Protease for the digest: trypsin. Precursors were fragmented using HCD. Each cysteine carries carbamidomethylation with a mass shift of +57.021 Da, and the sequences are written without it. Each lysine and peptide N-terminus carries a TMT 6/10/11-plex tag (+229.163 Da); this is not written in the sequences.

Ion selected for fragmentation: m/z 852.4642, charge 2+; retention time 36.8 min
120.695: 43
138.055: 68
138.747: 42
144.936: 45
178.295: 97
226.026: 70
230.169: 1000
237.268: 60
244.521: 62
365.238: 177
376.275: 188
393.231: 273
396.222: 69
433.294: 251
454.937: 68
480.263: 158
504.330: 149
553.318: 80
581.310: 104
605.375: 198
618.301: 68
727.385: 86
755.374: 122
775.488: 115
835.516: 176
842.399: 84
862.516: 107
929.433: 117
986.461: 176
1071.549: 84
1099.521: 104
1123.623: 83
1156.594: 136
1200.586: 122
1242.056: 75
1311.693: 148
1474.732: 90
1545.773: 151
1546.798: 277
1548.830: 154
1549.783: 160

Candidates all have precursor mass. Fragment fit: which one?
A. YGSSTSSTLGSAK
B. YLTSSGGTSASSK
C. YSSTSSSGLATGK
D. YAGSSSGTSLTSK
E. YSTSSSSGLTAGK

YSTSSSSGLTAGK, choice E.

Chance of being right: 99%
Marked peaks: [(230.169, "intact tag"), (365.238, "a1+"), (376.275, "y1+"), (393.231, "b1+"), (433.294, "y2+"), (480.263, "b2+"), (504.330, "y3+"), (553.318, "a3+"), (581.310, "b3+"), (605.375, "y4+"), (755.374, "b5+"), (775.488, "y6+"), (842.399, "b6+"), (862.516, "y7+"), (929.433, "b7+"), (986.461, "b8+"), (1123.623, "y10+"), (1200.586, "b10+"), (1311.693, "y12+")]